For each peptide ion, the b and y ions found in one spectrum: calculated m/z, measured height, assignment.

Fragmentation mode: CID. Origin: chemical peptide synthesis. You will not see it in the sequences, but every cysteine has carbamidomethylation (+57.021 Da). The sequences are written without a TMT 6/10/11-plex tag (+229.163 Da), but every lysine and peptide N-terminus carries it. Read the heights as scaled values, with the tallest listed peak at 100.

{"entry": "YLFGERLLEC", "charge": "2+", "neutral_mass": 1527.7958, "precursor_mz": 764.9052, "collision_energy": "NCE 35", "peaks": [[393.234, 4, "b1"], [498.279, 4, "b6++"], [506.318, 4, "b2"], [554.821, 1, "b7++"], [611.363, 5, "b8++"], [653.386, 4, "b3"], [675.885, 24, "b9++"], [690.360, 100, "y5"], [710.407, 3, "b4"], [839.450, 3, "b5"], [876.424, 3, "y7"], [995.551, 1, "b6"], [1023.493, 5, "y8"], [1136.577, 7, "y9"]]}

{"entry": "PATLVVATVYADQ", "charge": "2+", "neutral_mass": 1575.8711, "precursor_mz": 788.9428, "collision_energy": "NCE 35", "peaks": [[262.103, 13, "y2"], [333.140, 13, "y3"], [398.260, 2, "b2"], [496.204, 74, "y4"], [499.308, 5, "b3"], [595.272, 25, "y5"], [612.392, 14, "b4"], [696.320, 31, "y6"], [711.460, 38, "b5"], [767.357, 100, "y7"], [810.529, 52, "b6"], [866.425, 21, "y8"], [881.566, 36, "b7"], [965.494, 8, "y9"], [982.613, 34, "b8"], [1078.578, 3, "y10"], [1081.682, 39, "b9"], [1179.626, 2, "y11"], [1244.745, 29, "b10"], [1315.782, 20, "b11"], [1430.809, 18, "b12"]]}

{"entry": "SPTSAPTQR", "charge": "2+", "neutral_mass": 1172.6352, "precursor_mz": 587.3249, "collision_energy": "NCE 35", "peaks": [[175.119, 16, "y1"], [251.143, 1, "y4++"], [286.661, 4, "y5++"], [303.178, 4, "y2"], [317.202, 47, "b1"], [330.177, 4, "y6++"], [380.701, 3, "y7++"], [414.255, 1, "b2"], [429.227, 4, "y8++"], [501.278, 25, "y4"], [515.303, 9, "b3"], [572.315, 40, "y5"], [602.335, 17, "b4"], [659.347, 9, "y6"], [673.372, 64, "b5"], [760.395, 4, "y7"], [770.425, 1, "b6"], [857.448, 100, "y8"], [871.472, 6, "b7"], [999.531, 22, "b8"]]}

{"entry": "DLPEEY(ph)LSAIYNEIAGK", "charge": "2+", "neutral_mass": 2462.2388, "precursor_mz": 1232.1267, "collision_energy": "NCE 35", "peaks": [[345.197, 9, "b1"], [376.276, 19, "y1"], [433.297, 16, "y2"], [458.281, 45, "b2"], [504.334, 24, "y3"], [604.348, 3, "y9++"], [617.418, 21, "y4"], [647.864, 5, "y10++"], [684.377, 16, "b4"], [704.406, 2, "y11++"], [746.461, 14, "y5"], [813.419, 31, "b5"], [825.921, 5, "y12++"], [860.504, 23, "y6"], [890.442, 10, "y13++"], [954.963, 5, "y14++"], [1003.490, 17, "y15++"], [1023.567, 100, "y7"], [1056.449, 30, "b6"], [1060.032, 16, "y16++"], [1136.651, 65, "y8"], [1169.533, 94, "b7"], [1207.688, 69, "y9"], [1256.565, 12, "b8"], [1294.720, 42, "y10"], [1327.602, 18, "b9"], [1407.804, 25, "y11"], [1440.686, 53, "b10"], [1603.749, 11, "b11"], [1650.834, 15, "y12"], [1717.792, 5, "b12"], [1779.877, 5, "y13"], [1846.835, 11, "b13"], [1908.919, 8, "y14"], [1959.919, 16, "b14"]]}